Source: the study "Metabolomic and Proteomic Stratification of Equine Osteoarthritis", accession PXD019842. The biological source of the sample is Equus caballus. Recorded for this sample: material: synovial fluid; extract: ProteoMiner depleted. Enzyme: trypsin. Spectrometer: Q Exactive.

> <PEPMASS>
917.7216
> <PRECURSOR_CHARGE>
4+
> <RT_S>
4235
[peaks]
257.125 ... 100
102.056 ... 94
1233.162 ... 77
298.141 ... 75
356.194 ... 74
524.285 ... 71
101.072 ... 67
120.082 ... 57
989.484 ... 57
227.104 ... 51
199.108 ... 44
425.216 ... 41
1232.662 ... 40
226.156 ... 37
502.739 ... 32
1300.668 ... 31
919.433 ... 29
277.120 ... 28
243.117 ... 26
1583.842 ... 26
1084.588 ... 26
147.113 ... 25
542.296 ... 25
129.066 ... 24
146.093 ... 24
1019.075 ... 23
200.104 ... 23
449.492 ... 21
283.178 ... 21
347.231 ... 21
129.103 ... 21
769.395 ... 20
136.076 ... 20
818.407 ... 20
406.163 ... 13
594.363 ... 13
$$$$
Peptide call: (cam)-AQVSVFEEGAEPEAMLQVLGPKPTLPEATEDTVK
Probability correct: 0.40
Alternative assignments: something else (prob. 0.60)
Measured neutral mass: 3666.857 Da
Ion assignments:
101.072: a1
102.056: imm(E)
120.082: imm(F)
129.066: b1
129.103: y1-18
147.113: y1
199.108: PT internal
226.156: PK internal
227.104: EP internal
257.125: b2
277.120: FE internal
283.178: GPK internal
298.141: AEP internal
347.231: y3
356.194: b3
406.163: FEE internal
425.216: b4-18
524.285: b5-18
542.296: b5
818.407: b7
989.484: y9
1232.662: y23^2
1233.162: y23^2 13C
1300.668: y12